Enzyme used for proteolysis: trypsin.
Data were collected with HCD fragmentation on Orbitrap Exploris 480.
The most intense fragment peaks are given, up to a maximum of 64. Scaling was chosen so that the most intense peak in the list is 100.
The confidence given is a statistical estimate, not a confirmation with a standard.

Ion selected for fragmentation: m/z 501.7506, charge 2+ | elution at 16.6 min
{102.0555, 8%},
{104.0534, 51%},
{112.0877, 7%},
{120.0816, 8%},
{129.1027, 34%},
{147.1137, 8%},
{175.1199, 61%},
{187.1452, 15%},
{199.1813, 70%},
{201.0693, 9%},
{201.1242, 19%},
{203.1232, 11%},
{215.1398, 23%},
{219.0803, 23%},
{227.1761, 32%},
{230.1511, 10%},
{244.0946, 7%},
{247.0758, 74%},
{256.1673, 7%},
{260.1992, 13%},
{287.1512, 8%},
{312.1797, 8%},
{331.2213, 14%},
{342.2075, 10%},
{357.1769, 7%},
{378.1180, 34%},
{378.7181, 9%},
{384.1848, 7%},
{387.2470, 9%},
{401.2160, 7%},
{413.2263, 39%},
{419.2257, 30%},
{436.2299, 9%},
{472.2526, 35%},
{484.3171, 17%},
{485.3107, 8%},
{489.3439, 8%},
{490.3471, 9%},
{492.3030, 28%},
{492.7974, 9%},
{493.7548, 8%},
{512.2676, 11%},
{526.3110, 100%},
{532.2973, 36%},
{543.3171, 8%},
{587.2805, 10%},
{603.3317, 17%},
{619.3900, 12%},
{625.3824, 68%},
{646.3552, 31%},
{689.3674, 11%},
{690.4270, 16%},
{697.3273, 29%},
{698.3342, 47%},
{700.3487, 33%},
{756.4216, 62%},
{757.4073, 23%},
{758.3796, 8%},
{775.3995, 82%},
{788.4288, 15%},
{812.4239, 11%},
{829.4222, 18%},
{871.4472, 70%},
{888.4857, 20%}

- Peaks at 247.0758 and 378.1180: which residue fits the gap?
  Observed 131.0422, residue mass 131.0405, matched to methionine (M).

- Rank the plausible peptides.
    MDMVLTHR (confidence 0.99)

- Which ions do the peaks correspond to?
  104.05 is imm. M, 112.09 is imm. R-NH3, 175.12 is y1, 219.08 is a2, 247.08 is b2, 312.18 is y2, 378.12 is b3, 378.72 is y6^2, 413.23 is y3, 436.23 is y7^2, 526.31 is y4, 625.38 is y5, 756.42 is y6, 871.45 is y7
Probable second peptide in the scan: LLENISNAK (2+, m/z 501.29): 147.11 is y1, 227.18 is b2, 419.23 is y4, 646.36 is y6, 775.40 is y7, 888.49 is y8